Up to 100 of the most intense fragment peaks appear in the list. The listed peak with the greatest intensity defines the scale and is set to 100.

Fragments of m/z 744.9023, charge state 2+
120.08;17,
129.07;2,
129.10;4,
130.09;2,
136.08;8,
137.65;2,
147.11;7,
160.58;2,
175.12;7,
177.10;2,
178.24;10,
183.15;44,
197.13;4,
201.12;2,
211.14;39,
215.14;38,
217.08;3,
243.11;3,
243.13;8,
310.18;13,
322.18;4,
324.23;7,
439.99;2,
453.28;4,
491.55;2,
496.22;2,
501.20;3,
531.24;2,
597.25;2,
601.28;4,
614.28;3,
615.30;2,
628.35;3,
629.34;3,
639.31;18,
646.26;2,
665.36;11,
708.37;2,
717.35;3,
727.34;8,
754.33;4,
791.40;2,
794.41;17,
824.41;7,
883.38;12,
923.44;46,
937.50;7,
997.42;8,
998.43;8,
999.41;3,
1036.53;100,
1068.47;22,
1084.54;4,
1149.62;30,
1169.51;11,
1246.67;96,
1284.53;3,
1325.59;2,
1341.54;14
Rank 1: EIPLLEENQLYK (very high, 99%)
Mods: none | Mass error: +1.9 ppm | Backbone bonds with an ion: 8 of 11 | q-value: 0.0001 | Taxon: Trichoplusia ni | Precursor neutral mass: 1487.790 Da | Residues the ladder does not order: E1-I2, N8-L10
Peak annotations:
m/z 1036.53: y8+
m/z 1246.67: y10+
m/z 923.44: y7+
m/z 183.15: int IP-CO
m/z 211.14: int IP
m/z 215.14: a2+
m/z 1149.62: y9+
m/z 794.41: y6+
m/z 310.18: y2+
m/z 665.36: y5+
m/z 243.13: b2+
m/z 136.08: Imm-Y
m/z 147.11: y1+
m/z 324.23: int IPL
m/z 129.10: y1-H2O+
m/z 453.28: b4+
m/z 322.18: b3-H2O+
m/z 501.20: int EENQ
m/z 243.11: int NQ
m/z 130.09: y1-NH3+

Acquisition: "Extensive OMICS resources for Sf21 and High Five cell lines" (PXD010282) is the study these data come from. Species in the dataset: Spodoptera frugiperda and Trichoplusia ni. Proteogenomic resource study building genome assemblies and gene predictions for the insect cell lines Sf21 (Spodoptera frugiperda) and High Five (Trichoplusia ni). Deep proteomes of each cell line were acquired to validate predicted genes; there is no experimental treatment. Sample details: strain: High Five; material: cells; extract: tryptic peptides, high pH reversed-phase prefractionated; method: MaxQuant Andromeda peak list, HCD FTMS. Proteins were proteolysed with trypsin. Where isotope peaks gave a fragment's charge, it was converted to its singly charged m/z.